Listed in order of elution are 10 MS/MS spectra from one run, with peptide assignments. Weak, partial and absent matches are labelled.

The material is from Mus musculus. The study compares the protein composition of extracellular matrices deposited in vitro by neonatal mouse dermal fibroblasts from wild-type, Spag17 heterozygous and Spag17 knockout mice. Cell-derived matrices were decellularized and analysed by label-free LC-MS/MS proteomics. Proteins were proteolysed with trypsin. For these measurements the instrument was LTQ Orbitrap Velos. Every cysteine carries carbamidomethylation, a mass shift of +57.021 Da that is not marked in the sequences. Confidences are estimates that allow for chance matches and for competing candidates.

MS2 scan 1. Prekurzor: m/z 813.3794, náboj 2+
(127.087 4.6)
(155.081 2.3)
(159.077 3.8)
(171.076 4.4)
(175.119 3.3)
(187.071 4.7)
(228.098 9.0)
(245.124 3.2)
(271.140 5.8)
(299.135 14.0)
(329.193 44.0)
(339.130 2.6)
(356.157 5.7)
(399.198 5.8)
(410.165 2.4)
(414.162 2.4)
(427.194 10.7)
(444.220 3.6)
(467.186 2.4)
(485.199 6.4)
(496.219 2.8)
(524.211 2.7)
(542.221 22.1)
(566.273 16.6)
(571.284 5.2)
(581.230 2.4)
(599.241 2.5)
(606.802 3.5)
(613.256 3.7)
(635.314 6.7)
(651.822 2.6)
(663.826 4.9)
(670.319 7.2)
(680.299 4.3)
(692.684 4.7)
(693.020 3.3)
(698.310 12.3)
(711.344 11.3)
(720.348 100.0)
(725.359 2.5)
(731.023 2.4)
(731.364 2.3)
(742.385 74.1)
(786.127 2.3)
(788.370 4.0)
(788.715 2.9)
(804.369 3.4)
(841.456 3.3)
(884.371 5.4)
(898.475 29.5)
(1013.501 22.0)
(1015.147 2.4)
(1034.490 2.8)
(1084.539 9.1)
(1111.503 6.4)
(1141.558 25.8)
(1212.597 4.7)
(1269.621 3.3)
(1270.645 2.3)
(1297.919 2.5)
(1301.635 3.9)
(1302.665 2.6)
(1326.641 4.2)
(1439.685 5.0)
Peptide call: GEP[Oxidation]GGAGADGVP[Oxidation]GKDGPR (prob. 75%)
Peak identities:
127.09: int GP-CO
155.08: int GP
159.08: a2+
171.08: int P[Oxidation]G
175.12: y1+
187.07: b2+
228.10: int P[Oxidation]GG
299.14: int P[Oxidation]GGA
329.19: y3+
339.13: b4-H2O+
356.16: int P[Oxidation]GGAG
414.16: b5+
427.19: y4-NH3+
444.22: y4+
467.19: b6-H2O+
485.20: b6+
524.21: b7-H2O+
542.22: b7+
571.28: y12++
606.80: y13++
613.26: b8+
635.31: y14++
663.83: y15++
711.34: y16-H2O++
720.35: y16++
725.36: y7-NH3+
742.39: y7+
804.37: p-H2O++
841.46: y8+
884.37: b11+
898.48: y9+
1013.50: y10+
1084.54: y11+
1141.56: y12+
1212.60: y13+
1269.62: y14+
1326.64: y15+
1439.69: y16+

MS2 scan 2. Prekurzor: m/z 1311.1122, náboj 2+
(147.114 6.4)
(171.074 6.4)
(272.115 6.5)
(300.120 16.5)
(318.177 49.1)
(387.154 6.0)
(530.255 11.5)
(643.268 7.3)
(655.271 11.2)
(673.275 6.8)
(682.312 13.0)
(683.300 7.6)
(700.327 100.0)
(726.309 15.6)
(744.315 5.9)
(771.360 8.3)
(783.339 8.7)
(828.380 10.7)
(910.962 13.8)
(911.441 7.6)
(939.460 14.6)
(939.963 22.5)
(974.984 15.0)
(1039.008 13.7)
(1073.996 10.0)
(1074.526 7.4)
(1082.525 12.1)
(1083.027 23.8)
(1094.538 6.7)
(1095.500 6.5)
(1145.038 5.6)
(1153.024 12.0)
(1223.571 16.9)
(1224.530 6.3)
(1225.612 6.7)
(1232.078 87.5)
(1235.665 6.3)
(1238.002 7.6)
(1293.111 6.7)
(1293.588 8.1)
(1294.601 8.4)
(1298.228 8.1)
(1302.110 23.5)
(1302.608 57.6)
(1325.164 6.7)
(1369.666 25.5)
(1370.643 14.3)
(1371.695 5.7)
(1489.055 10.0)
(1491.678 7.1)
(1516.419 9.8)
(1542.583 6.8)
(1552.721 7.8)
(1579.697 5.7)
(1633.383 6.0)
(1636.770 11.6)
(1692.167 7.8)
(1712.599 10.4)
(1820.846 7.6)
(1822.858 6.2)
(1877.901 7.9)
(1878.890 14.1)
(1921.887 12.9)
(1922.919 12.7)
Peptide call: GTP[Oxidation]GESGAAGPSGPIGSRGPSGAP[Oxidation]GPDGNK (prob. 70%)
Peak identities:
147.11: y1+
300.12: int P[Oxidation]GE
318.18: y3+
387.15: int P[Oxidation]GES
530.26: y5+
655.27: b8-H2O+
673.28: b8+
682.31: y7-H2O+
683.30: y7-NH3+
700.33: y7+
726.31: b9-H2O+
744.32: b9+
771.36: y8+
783.34: b10-H2O+
828.38: y9+
910.96: y20++
939.46: y21++
939.96: y21++ M+1
974.98: y22++
1039.01: y24++
1074.00: y25-NH3++
1082.53: y25++
1083.03: y25++ M+1
1223.57: y28-NH3++
1225.61: y13+
1232.08: y28++
1294.60: y14-H2O+
1302.11: p-H2O++
1302.61: p-NH3++
1369.67: y15+
1552.72: b18+
1877.90: y21+
1878.89: y21+ M+1
1921.89: b23+

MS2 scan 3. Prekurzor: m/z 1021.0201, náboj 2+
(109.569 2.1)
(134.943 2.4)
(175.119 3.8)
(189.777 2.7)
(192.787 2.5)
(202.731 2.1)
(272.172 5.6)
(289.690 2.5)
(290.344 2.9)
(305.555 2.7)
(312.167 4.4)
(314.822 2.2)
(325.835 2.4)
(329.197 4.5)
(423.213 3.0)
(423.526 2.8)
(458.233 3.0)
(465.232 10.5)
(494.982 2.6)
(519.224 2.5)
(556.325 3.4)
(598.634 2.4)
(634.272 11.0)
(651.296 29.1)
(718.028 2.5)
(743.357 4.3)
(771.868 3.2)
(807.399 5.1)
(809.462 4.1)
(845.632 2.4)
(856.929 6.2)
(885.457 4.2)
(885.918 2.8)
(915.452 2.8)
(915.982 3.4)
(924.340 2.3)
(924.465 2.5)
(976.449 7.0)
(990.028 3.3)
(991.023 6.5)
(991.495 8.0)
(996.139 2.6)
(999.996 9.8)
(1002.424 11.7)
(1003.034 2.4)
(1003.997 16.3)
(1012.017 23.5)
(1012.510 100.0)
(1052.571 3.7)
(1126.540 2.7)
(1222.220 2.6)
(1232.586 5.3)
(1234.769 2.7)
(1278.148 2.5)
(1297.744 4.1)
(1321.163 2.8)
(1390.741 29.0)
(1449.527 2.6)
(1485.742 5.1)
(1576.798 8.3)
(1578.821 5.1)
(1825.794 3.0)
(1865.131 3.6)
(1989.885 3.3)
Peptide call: HGNRGEP[Oxidation]GPAGSVGPVGAVGPR (prob. 35%)
Peak identities:
175.12: y1+
272.17: y2+
312.17: y3-NH3+
329.20: y3+
465.23: b4+
556.33: y6+
634.27: b6-NH3+
651.30: b6+
743.36: b16++
771.87: b17++
807.40: b18++
809.46: y9+
856.93: b19++
915.45: y20-NH3++
1012.02: p-H2O++
1012.51: p-NH3++
1052.57: y12+
1232.59: b13+
1390.74: y16+
1485.74: b16+
1576.80: y18+

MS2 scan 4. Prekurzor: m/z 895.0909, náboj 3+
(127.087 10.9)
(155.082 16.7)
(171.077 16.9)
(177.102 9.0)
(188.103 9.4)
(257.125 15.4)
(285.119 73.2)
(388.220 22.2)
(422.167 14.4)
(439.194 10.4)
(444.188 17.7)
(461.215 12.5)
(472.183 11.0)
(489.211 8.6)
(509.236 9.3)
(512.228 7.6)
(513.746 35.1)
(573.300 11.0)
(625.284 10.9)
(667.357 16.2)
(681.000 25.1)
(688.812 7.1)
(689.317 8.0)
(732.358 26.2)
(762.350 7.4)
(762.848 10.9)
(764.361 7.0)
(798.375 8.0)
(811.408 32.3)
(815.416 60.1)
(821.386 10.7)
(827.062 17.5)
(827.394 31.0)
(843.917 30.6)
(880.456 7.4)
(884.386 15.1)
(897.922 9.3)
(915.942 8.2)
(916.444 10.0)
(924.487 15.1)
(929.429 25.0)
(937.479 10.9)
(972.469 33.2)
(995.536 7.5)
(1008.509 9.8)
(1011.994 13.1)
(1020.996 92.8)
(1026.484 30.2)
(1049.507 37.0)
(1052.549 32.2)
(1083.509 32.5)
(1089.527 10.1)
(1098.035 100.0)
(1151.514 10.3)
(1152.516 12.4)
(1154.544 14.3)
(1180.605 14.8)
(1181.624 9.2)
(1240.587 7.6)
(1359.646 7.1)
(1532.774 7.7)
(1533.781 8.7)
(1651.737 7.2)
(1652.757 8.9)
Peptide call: GFP[Oxidation]GNPGPP[Oxidation]GSP[Oxidation]GAAGHQGAIGSP[Oxidation]GPAGPR (prob. 35%)
Peak identities:
177.10: a2+
257.13: int QGA
285.12: int P[Oxidation]GN
439.19: int P[Oxidation]GNPG
461.22: a5+
472.18: b5-NH3+
489.21: b5+
509.24: int PGPP[Oxidation]GS
667.36: y7+
811.41: y9+
827.06: y28+++
827.39: y28+++ M+1
843.92: y19++
915.94: y21++
916.44: y21++ M+1
924.49: y10+
972.47: y22++
995.54: y11+
1011.99: y23-H2O++
1021.00: y23++
1049.51: y24++
1052.55: y12+
1089.53: y25-NH3++
1098.04: y25++
1180.61: y13+

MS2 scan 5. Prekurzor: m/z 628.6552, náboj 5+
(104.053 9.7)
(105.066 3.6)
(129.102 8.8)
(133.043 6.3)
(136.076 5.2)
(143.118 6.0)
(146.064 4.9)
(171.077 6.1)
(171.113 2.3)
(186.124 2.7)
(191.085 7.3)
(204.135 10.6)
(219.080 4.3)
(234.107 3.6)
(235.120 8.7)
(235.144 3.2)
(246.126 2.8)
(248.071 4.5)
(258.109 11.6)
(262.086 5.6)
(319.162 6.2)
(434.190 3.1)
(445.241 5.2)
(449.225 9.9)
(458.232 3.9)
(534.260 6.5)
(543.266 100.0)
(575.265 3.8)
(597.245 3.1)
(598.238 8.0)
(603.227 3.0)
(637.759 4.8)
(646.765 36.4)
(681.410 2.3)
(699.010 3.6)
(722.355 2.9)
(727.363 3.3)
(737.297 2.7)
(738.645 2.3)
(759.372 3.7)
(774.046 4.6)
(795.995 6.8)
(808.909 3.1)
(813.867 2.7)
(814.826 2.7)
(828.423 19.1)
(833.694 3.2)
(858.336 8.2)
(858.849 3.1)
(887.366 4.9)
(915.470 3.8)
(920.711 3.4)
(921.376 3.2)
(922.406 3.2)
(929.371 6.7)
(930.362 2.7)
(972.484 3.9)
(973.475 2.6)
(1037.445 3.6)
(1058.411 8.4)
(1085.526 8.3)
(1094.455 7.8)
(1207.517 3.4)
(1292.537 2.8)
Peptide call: MSCTCLGN[Deamidated]GKGEFKCDPHEATCYDDGK isolated at M+1 (prob. 70%) or MSCTCLGNGKGEFKCDPHEATCYDDGK isolated at M+2 (prob. 20%)
Either deamidation, or the instrument picked a heavier isotope.
Peak identities for the first candidate:
104.05: imm(M)
129.10: y1-H2O+
133.04: imm(C(cam))
136.08: imm(Y)
186.12: y2-H2O+
191.09: a2+
204.14: y2+
219.08: b2+
319.16: y3+
434.19: y4+
597.25: y5+
598.24: y10++
637.76: y11-H2O++
646.77: y11++
737.30: b19+++
738.65: y19+++
796.00: y21+++
833.69: y22+++
858.34: y7+
920.71: y24+++
929.37: y8+
1058.41: y9+
1292.54: y11+

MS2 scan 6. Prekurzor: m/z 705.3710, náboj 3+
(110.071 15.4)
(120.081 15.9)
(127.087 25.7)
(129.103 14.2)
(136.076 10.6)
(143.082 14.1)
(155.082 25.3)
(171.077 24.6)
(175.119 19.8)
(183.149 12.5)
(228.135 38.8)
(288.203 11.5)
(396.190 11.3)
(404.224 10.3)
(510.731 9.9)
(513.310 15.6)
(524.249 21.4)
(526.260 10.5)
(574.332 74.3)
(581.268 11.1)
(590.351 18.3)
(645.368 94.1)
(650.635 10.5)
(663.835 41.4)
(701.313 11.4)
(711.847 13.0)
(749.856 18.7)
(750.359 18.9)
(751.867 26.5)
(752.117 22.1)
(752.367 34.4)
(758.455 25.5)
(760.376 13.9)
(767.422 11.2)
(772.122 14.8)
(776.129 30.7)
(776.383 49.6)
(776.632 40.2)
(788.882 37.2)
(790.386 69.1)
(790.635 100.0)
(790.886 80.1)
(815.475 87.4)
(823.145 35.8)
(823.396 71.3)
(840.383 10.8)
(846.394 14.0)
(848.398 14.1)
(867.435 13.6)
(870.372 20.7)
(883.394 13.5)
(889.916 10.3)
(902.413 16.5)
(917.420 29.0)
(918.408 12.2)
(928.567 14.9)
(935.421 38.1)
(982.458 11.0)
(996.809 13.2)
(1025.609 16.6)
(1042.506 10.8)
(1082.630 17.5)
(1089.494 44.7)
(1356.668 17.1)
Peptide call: GPP[Oxidation]GAQGPP[Oxidation]GSPGPLGIAGLTGAR (prob. 65%)
Peak identities:
127.09: a2+
155.08: b2+
175.12: y1+
396.19: b5+
404.22: y4+
513.31: y11++
524.25: b6+
574.33: y6+
581.27: b7+
590.35: y13++
645.37: y7+
758.46: y8+
767.42: y17++
815.48: y9+
848.40: b10+
917.42: b11-H2O+
918.41: b11-NH3+
928.57: y10+
935.42: b11+
1025.61: y11+
1082.63: y12+
1089.49: b13+
1356.67: b16+

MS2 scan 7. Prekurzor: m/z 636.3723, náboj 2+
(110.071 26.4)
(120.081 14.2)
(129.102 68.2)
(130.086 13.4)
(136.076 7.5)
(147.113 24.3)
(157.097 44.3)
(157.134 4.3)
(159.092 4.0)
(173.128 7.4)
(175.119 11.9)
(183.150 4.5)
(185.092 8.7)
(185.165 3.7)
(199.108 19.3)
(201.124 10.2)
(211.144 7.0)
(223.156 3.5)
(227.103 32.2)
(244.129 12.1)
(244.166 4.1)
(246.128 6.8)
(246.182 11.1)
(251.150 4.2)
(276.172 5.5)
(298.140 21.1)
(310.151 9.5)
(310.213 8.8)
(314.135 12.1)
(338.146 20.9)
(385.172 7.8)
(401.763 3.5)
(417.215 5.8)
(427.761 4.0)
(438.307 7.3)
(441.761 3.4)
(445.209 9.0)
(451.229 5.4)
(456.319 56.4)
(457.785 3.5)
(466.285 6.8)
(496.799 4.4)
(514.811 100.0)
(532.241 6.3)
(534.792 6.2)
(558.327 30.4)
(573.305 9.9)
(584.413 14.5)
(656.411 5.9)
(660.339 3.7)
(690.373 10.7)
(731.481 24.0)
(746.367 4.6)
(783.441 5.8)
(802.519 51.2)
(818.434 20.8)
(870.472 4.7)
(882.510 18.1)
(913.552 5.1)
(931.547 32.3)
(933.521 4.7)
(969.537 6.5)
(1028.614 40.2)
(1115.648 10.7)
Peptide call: [Carbamyl]-ISPEAFKPLVK (prob. 90%)
Peak identities:
120.08: imm(F)
129.10: a1+
130.09: y1-NH3+
147.11: y1+
157.10: b1+
183.15: int PL-CO
185.09: int SP
199.11: int PE-CO
211.14: int PL
227.10: int PE
244.13: b2+
246.18: y2+
276.17: int FK
298.14: int PEA
310.21: int PLV
314.14: int SPE
385.17: int SPEA
401.76: y7++
438.31: y4-H2O+
445.21: int PEAF
456.32: y4+
466.29: y8++
514.81: y9++
558.33: y10++
573.31: int PEAFK
584.41: y5+
731.48: y6+
802.52: y7+
913.55: y8-H2O+
1028.61: y9+
1115.65: y10+

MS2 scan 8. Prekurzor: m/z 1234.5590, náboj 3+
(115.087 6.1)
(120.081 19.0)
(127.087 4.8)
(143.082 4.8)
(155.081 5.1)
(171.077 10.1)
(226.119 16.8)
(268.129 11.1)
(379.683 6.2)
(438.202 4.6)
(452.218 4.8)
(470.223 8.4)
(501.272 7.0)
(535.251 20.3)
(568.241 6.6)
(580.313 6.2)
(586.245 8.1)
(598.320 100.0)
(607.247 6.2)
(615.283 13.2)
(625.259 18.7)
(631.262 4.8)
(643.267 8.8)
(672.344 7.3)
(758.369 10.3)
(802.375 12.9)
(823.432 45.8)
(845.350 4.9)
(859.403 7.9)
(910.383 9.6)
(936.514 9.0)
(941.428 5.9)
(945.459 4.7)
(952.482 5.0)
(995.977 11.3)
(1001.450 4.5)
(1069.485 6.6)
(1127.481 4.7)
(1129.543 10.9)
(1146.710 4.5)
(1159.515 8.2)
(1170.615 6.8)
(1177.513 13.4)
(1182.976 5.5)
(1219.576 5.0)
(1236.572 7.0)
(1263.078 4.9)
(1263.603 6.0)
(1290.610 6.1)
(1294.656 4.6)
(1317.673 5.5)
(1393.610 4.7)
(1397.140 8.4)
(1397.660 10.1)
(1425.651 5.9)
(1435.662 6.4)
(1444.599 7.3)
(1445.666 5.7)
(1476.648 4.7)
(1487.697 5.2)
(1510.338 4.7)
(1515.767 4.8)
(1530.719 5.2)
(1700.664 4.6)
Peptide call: TGDSGPAGPP[Oxidation]GPP[Oxidation]GP[Oxidation]PGP[Oxidation]PGPPSGGYDFSFLPQPPQEK (prob. 10%) or TGDSGPAGP[Oxidation]PGPP[Oxidation]GPP[Oxidation]GP[Oxidation]PGPPSGGYDFSFLPQPPQEK (prob. 10%) or TGDSGPAGP[Oxidation]PGPP[Oxidation]GP[Oxidation]PGPP[Oxidation]GPPSGGYDFSFLPQPPQEK (prob. 10%)
Same sequence; the site is what is uncertain.
Peak identities for the first candidate:
120.08: imm(F)
127.09: int GP-CO
143.08: int P[Oxidation]G-CO
155.08: int GP
171.08: int P[Oxidation]G
226.12: int PQ
268.13: int GPP[Oxidation]
501.27: y4+
535.25: int PP[Oxidation]GPP[Oxidation]G
568.24: b7-H2O+
580.31: y5-H2O+
586.25: b7+
598.32: y5+
625.26: b8-H2O+
643.27: b8+
823.43: y7+
910.38: b11+
936.51: y8+
995.98: y18++
1129.54: y21++
1159.52: b14-H2O+
1170.62: y10+
1177.51: b14+
1317.67: y11+

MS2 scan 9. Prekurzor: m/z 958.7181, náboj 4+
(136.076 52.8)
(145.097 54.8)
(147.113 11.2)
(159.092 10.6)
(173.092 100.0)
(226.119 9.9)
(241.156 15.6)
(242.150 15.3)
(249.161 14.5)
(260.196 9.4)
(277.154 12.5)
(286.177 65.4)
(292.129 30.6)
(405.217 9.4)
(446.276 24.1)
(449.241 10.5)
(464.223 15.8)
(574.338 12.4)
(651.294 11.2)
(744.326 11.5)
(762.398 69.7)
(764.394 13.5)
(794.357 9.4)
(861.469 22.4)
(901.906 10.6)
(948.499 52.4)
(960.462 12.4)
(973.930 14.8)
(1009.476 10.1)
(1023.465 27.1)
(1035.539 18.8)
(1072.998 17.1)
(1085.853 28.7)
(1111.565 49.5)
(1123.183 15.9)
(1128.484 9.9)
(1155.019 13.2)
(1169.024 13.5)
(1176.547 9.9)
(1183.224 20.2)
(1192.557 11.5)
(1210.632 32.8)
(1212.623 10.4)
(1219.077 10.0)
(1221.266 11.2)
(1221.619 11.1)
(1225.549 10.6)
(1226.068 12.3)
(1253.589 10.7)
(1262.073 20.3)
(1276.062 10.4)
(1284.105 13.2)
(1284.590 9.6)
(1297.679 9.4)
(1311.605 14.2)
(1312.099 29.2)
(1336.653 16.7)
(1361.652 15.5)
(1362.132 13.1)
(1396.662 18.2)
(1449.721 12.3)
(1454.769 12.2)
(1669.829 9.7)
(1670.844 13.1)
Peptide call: TAIYQPQTHPQP[Oxidation]APYGHCVTDSGVVYSVGMQWLK (prob. 60%) or TAIYQPQTHPQPAP[Oxidation]YGHCVTDSGVVYSVGMQWLK (prob. 5%) or TAIYQPQTHP[Oxidation]QPAPYGHCVTDSGVVYSVGMQWLK (prob. 5%)
Same sequence; the site is what is uncertain.
Peak identities for the first candidate:
136.08: imm(Y)
145.10: a2+
147.11: y1+
159.09: imm(W)
173.09: b2+
226.12: int QP
249.16: int IY-CO
260.20: y2+
277.15: int IY
286.18: b3+
292.13: int YQ
405.22: int IYQ
446.28: y3+
449.24: b4+
464.22: int PQTH
574.34: y4+
762.40: y6+
861.47: y7+
948.50: y8+
1023.47: b18-H2O++
1073.00: b19-H2O++
1085.85: y29+++
1111.57: y9+
1210.63: y10+
1219.08: y22-NH3++
1262.07: b23++
1284.11: y23++
1311.61: b24++
1312.10: b24++ M+1
1361.65: b12-NH3+
1396.66: y25++
1449.72: b13+
1669.83: y15+
1670.84: y15+ M+1

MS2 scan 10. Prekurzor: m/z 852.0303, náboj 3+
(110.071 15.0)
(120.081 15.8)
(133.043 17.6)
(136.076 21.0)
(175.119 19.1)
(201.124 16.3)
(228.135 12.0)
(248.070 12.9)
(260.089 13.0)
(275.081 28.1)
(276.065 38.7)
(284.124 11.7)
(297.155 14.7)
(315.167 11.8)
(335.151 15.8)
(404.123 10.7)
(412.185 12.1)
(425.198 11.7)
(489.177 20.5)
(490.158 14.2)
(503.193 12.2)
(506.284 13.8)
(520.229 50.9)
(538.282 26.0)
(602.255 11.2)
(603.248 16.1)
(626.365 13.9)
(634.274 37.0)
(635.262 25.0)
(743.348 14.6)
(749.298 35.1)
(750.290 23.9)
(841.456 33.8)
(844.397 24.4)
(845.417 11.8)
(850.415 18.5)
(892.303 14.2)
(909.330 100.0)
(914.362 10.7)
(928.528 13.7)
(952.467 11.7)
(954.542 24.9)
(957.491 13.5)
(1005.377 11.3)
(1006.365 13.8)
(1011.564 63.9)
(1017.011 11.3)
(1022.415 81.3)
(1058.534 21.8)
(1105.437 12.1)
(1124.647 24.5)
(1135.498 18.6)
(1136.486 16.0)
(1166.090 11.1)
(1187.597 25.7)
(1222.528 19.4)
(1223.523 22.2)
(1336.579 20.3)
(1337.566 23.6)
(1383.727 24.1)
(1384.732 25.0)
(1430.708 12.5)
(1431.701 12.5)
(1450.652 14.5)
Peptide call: NCVDINECVLN[Deamidated]SLLCDNGQCR (prob. 40%) or N[Deamidated]CVDINECVLNSLLCDNGQCR (prob. 35%) or NCVDIN[Deamidated]ECVLNSLLCDNGQCR (prob. 15%)
Same sequence; the site is what is uncertain.
Peak identities for the first candidate:
133.04: imm(C(cam))
175.12: y1+
275.08: b2+
335.15: y2+
404.12: int NEC
489.18: b4+
503.19: y8-NH3++
520.23: y4+
602.26: b5+
634.27: y5+
749.30: y6+
892.30: y7-NH3+
909.33: y7+
1005.38: b8+
1022.42: y8+
1135.50: y9+
1222.53: y10+
1223.52: y10+ M+1
1337.57: y11+
1450.65: y12+